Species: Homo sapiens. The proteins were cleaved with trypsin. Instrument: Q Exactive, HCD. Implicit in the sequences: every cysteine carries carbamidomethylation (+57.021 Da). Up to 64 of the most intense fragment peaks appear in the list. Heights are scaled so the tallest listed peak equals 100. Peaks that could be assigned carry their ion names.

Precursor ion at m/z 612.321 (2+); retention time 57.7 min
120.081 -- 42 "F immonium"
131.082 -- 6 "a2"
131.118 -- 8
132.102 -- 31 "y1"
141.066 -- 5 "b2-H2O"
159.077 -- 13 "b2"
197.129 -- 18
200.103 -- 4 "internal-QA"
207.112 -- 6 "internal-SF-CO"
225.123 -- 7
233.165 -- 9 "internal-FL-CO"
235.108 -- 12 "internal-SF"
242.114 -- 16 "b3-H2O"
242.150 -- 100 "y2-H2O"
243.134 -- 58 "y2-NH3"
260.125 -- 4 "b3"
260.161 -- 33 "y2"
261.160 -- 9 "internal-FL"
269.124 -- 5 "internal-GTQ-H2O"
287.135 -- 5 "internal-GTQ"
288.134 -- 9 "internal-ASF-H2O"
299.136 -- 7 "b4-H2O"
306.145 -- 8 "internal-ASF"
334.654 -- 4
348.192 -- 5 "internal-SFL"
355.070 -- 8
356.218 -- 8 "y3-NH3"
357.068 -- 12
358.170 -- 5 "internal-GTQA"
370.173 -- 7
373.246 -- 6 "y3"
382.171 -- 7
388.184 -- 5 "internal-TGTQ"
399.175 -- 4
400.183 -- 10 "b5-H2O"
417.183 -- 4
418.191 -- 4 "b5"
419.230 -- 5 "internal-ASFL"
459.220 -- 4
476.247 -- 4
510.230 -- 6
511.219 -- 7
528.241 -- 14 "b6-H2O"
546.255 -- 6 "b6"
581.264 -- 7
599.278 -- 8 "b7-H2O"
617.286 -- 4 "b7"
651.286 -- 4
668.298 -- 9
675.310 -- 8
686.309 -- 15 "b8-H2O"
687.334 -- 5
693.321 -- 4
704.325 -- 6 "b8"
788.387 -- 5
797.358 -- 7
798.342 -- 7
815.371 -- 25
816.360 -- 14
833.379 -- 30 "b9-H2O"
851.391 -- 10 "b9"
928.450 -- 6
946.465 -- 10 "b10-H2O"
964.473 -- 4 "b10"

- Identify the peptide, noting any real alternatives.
  1) GTTGTQASFLQL (firm)

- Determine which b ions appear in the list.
  b2, b3, b5, b6, b7, b8, b9 and b10.

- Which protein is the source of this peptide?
  Adenylosuccinate lyase (ADSL, P30566), residues 200 to 211.

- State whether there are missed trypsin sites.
  There are none.